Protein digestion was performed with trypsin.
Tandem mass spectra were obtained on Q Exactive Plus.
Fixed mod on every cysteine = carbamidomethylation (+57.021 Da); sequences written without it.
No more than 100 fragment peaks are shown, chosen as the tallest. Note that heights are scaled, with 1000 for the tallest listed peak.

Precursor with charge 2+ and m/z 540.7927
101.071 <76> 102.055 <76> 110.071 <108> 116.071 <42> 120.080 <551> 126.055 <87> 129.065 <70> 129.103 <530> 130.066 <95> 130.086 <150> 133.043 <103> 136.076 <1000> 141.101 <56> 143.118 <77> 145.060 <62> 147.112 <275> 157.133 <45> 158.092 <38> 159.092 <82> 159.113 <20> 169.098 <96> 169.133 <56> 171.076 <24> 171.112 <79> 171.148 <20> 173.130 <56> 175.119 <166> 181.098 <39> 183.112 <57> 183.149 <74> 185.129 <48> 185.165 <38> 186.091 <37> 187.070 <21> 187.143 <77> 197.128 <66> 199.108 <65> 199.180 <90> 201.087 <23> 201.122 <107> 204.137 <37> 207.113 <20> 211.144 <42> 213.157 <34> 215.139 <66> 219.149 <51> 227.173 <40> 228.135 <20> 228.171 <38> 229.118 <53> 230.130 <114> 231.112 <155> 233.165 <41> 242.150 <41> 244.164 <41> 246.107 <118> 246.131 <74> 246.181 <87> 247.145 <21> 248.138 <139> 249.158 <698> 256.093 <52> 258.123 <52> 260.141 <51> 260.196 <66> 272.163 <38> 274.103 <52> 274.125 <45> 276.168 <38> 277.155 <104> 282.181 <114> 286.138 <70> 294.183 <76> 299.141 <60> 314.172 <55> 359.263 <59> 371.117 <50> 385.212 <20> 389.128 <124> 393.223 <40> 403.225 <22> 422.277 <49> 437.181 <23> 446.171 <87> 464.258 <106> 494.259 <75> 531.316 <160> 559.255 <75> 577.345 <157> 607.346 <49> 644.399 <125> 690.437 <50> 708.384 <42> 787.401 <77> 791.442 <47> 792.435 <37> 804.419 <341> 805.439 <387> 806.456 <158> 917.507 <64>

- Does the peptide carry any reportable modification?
  No modification to report.

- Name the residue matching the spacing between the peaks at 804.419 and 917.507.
  The distance between the peaks is 113.088, which fits the residue mass of leucine or isoleucine (L/I), 113.084.

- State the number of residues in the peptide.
  It contains 9 residues.

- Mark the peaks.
  129.10 y1-18
130.09 y1-17
133.04 imm(C(cam))
136.08 imm(Y)
147.11 y1
228.17 y2-18
246.18 y2
249.16 a2
277.16 b2
286.14 internal IGD
359.26 y3
437.18 b3
446.17 internal CIGD
531.32 y5
644.40 y6
787.40 y7-17
804.42 y7
917.51 y8

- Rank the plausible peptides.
  * YICIGDLVK - near certain

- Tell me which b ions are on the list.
  b2 and b3.

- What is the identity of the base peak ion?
  Peak m/z 136.076 -> imm(Y): the immonium ion of tyrosine.

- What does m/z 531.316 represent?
  m/z 531.316 is identified as y5, representing the last 5 residues (GDLVK), charge 1+.